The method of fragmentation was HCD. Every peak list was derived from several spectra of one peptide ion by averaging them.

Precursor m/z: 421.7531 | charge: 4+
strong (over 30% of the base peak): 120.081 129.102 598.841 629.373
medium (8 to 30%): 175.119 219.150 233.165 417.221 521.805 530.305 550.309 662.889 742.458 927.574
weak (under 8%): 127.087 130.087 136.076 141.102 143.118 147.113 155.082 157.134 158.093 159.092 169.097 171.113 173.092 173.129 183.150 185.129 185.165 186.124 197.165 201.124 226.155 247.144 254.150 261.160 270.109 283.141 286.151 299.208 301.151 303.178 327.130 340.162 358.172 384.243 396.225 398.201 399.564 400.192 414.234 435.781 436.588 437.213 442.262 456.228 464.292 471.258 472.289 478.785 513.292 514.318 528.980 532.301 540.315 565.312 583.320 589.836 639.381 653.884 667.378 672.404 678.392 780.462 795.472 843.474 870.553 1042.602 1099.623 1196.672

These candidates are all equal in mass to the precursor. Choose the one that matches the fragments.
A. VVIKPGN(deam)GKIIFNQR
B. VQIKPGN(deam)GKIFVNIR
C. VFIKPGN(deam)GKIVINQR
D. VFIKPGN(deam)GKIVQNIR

Option C. Count the b and y ions that match: 4 for A, 3 for B, 21 for C and 19 for D.

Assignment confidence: 99%
Peak identities: [(175.119, "y1"), (303.178, "y2"), (417.221, "y3"), (530.305, "y4"), (629.373, "y5"), (742.458, "y6"), (870.553, "y7"), (435.781, "y7++"), (927.574, "y8"), (464.292, "y8++"), (1042.602, "y9"), (521.805, "y9++"), (1099.623, "y10"), (550.309, "y10++"), (1196.672, "y11"), (598.841, "y11++"), (399.564, "y11+++"), (662.889, "y12++"), (442.262, "y12+++"), (528.980, "y14+++"), (247.144, "b2"), (158.093, "y1-NH3"), (286.151, "y2-NH3"), (400.192, "y3-NH3"), (219.150, "a2"), (127.087, "int. PG-CO"), (155.082, "int. PG"), (186.124, "int. GK"), (226.155, "int. KP"), (233.165, "int. FI-CO"), (261.160, "int. FI"), (270.109, "int. PGN(deam)"), (299.208, "int. GKI"), (301.151, "int. N(deam)GK"), (327.130, "int. PGN(deam)G"), (358.172, "int. GN(deam)GK"), (398.201, "int. KPGN(deam)"), (414.234, "int. N(deam)GKI"), (120.081, "immonium F")]